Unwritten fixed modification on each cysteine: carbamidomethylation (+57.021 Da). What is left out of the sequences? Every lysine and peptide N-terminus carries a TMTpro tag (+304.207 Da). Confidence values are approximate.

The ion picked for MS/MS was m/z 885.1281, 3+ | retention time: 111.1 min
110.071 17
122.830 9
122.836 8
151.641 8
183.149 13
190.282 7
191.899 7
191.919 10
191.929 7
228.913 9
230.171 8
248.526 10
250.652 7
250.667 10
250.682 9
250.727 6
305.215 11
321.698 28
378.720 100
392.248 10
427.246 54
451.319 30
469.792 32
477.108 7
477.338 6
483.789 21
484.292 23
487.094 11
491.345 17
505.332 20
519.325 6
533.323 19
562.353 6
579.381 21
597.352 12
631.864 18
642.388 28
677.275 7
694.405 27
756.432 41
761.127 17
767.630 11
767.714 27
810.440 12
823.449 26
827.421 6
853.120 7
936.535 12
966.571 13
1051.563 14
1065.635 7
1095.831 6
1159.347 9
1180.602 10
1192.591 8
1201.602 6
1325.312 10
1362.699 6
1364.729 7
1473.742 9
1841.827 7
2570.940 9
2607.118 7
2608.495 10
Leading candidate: SLHNPIVQS(+79.97)LEDLEDQK
Probability correct: 99%
Mods: phosphorylation on S9 | Monoisotopic mass: 2652.3657 Da | Explained intensity: 62% | Cleavages seen: 15 of 16 | Taxon: Mus musculus | Precursor neutral mass: 2652.362 Da | Order taken from the database: S9-L10
Assignments:
- 378.720: b4^2+
- 427.246: b5^2+
- 756.432: b4
- 451.319: y1
- 642.388: b3
- 321.698: b3^2+
- 694.405: y3
- 823.449: y4
- 484.292: b6^2+ isotope
- 483.789: b6^2+
- 579.381: y2
- 505.332: b2
- 533.323: b7^2+
- 631.864: b9-98^2+
- 110.071: H immonium
- 1051.563: y6
- 966.571: b6
- 810.440: b12-98^2+
- 936.535: y5
- 597.352: b8^2+
- 305.215: cleaved tag
- 1180.602: y7
- 392.248: b1
- 1065.635: b7
- 1362.699: y9-98
- 562.353: y2-17
- 477.338: a2

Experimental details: Derived from Mus musculus. The study characterises knock-in mice carrying a human autism-linked Dyrk1a frameshift mutation (I48K) and tests whether early chronic lithium treatment rescues their phenotypes. Whole-brain phospho-proteomes were compared between wild-type and mutant mice, vehicle- or lithium-treated, at postnatal day 21. Only two fraction runs are deposited, so each run likely holds several conditions. Sample details: material: whole brain; time: postnatal day 21; extract: phosphopeptide immunoaffinity enrichment. Digestion of the proteins employed trypsin. Tandem mass spectra were obtained on Orbitrap Fusion by means of HCD fragmentation.